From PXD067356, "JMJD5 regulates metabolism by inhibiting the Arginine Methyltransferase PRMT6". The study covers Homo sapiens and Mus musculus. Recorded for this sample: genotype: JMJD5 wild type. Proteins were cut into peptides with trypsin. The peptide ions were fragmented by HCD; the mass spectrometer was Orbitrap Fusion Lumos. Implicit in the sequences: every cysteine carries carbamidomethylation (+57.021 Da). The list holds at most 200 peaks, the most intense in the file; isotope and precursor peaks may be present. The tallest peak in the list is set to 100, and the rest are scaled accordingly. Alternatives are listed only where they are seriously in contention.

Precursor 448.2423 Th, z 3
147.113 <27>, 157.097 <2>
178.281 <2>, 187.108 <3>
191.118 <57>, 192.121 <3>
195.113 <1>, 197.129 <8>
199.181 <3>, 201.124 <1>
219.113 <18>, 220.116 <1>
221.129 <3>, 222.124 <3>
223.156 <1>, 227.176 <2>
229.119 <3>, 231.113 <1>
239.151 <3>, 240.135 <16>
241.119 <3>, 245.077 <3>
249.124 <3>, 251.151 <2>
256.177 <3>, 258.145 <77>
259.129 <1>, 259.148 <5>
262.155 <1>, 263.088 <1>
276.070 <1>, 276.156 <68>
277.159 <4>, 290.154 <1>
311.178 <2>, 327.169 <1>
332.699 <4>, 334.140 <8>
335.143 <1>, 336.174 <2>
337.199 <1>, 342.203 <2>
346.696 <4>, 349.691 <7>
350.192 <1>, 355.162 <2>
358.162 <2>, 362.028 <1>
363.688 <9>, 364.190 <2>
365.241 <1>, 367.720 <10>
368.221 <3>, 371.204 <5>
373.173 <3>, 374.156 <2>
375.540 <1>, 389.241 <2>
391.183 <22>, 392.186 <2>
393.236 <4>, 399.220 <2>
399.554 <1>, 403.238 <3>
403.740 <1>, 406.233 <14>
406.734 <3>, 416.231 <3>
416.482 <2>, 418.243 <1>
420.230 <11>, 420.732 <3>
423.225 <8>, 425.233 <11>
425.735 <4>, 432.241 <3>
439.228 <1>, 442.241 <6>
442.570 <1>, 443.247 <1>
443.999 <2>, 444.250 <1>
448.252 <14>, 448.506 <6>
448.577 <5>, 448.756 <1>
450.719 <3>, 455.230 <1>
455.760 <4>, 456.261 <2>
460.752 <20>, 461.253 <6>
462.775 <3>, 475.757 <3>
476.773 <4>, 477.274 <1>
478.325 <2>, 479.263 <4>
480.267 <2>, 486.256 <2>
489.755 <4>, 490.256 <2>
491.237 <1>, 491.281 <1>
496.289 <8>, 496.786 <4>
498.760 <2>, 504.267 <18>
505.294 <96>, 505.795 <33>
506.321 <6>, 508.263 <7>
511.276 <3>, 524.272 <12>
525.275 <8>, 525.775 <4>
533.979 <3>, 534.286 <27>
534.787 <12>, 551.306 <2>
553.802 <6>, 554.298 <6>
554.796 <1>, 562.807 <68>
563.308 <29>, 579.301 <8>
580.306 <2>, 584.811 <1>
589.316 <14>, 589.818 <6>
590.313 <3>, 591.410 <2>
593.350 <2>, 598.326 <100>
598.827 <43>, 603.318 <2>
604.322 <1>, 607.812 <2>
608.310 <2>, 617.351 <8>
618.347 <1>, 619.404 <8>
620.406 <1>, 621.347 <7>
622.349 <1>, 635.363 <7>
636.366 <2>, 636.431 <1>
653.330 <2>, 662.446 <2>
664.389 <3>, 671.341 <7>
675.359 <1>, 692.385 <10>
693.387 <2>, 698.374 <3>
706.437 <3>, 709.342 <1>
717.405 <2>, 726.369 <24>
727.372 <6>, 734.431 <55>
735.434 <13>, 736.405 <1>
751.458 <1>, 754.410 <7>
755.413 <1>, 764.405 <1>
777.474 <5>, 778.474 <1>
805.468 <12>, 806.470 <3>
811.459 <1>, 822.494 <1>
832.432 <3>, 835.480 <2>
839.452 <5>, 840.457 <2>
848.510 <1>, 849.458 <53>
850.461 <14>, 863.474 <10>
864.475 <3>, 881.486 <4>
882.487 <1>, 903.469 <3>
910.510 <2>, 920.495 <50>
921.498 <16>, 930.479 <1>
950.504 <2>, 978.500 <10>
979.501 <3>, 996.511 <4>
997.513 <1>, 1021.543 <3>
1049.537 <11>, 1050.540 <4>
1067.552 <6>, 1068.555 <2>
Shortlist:
1. FADVRHLLDEK: 0.99
Chemical formula: C60H95N17O18
Calculated mass: 1341.7041 Da
Neutral mass: 1341.705 Da
Residues whose order the peaks leave open: none
Ion assignments:
598.326 y10 2+
505.294 y8 2+
258.145 y2-H2O
276.156 y2
562.807 y9 2+
191.118 a2
598.827 y10 2+ iso1
505.795 y8 2+ iso1
563.308 y9 2+ iso1
534.286 b9 2+
147.113 y1
726.369 b6
391.183 y3
219.113 b2
504.267 y4
589.316 b5
534.787 b9 2+ iso1
420.230 b7 2+
363.688 b6 2+
334.140 b3
617.351 y5
496.289 y8-H2O 2+
754.410 y6
508.263 int. DVRH
553.802 y9-H2O 2+
506.321 int. VRHL
442.241 p-H2O 3+
727.372 b6 iso1
839.452 b7
259.148 y2-H2O iso1
371.204 int. DVR
455.760 y7 2+
496.786 y8-H2O 2+ iso1
277.159 y2 iso1
479.263 int. HLLD
393.236 int. VRH
476.773 b8 2+
192.121 a2 iso1
256.177 int. VR
373.173 y3-H2O
229.119 int. LD
698.374 a6
245.077 int. DE
199.181 int. LL-CO
420.732 b7 2+ iso1
251.151 int. HL
342.203 int. LLD
364.190 b6 2+ iso1
480.267 int. HLLD iso1
358.162 int. LDE
392.186 y3 iso1
374.156 y3-NH3
486.256 y4-H2O
227.176 int. LL
399.220 y10 3+
910.510 y7
456.261 y7 2+ iso1
840.457 b7 iso1
755.413 y6 iso1
259.129 y2-NH3
477.274 b8 2+ iso1
709.342 b6-NH3
337.199 y8 3+
399.554 y10 3+ iso1
736.405 y6-H2O
223.156 int. HL-CO
201.124 int. LD-CO
442.570 p-NH3 3+
375.540 y9 3+
335.143 b3 iso1
811.459 a7
220.116 b2 iso1